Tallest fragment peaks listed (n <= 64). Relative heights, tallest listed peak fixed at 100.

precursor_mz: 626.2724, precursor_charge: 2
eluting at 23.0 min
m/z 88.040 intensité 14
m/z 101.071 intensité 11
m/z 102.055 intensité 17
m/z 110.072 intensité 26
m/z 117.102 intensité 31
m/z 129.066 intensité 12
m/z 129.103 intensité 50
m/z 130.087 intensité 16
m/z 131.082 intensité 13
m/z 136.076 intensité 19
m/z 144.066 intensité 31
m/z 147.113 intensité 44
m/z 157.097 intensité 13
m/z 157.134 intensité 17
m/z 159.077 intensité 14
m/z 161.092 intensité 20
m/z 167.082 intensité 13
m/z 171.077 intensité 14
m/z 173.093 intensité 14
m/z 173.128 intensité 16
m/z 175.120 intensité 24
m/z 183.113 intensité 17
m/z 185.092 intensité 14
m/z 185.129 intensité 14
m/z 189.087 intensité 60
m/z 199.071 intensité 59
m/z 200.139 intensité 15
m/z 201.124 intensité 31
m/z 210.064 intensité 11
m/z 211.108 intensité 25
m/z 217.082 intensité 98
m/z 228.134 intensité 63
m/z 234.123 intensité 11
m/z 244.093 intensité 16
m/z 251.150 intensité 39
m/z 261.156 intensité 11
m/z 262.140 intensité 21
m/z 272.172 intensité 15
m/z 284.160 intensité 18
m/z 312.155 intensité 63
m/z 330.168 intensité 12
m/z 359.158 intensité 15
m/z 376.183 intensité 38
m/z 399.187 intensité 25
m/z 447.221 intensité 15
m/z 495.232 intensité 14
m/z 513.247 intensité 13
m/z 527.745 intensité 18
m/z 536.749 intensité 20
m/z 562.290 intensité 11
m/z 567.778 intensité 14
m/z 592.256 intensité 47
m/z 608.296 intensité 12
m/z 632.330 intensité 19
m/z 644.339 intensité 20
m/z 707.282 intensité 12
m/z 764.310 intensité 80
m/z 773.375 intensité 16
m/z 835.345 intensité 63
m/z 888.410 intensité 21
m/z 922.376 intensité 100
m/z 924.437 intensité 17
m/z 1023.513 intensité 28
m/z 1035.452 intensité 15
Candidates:
1. DTLSAGDSENDK 99%
Elemental formula: C48H78N14O25
Theoretical neutral mass: 1250.5263 Da
Mass error: +3.2 ppm
Share of listed intensity explained: 59%
Bonds covered: 9 of 11
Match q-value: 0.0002
Protein: fumarate reductase (NADH) (CELE_F48E8.3, Q09567)
Position in protein: 77-88
Neutral mass: 1250.530 Da
Residues the ladder does not order: D1-T2, S8-E9
Assigned peaks:
| m/z | ion |
|---|---|
| 922.376 | y9+ |
| 217.082 | b2+ |
| 764.310 | y7+ |
| 835.345 | y8+ |
| 312.155 | b3-H2O+ |
| 189.087 | a2+ |
| 199.071 | b2-H2O+ |
| 129.103 | y1-H2O+ |
| 592.256 | y5+ |
| 147.113 | y1+ |
| 376.183 | y3+ |
| 201.124 | int LS |
| 399.187 | b4-H2O+ |
| 262.140 | y2+ |
| 102.055 | imm. E |
| 183.113 | int LS-H2O |
| 130.087 | y1-NH3+ |
| 244.093 | int EN |
| 173.128 | int LS-CO |
| 359.158 | y3-NH3+ |
| 1035.452 | y10+ |
| 159.077 | int SA |
| 88.040 | a1+ |
| 131.082 | int SA-CO |
| 330.168 | b3+ |
| 129.066 | int AG |
| 707.282 | y6+ |
| 101.071 | int AG-CO |

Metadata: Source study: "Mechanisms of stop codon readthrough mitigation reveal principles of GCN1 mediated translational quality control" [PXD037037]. Species listed for the study: Caenorhabditis elegans and Homo sapiens. enzyme=trypsin. Spectra were recorded on Q Exactive HF using HCD fragmentation.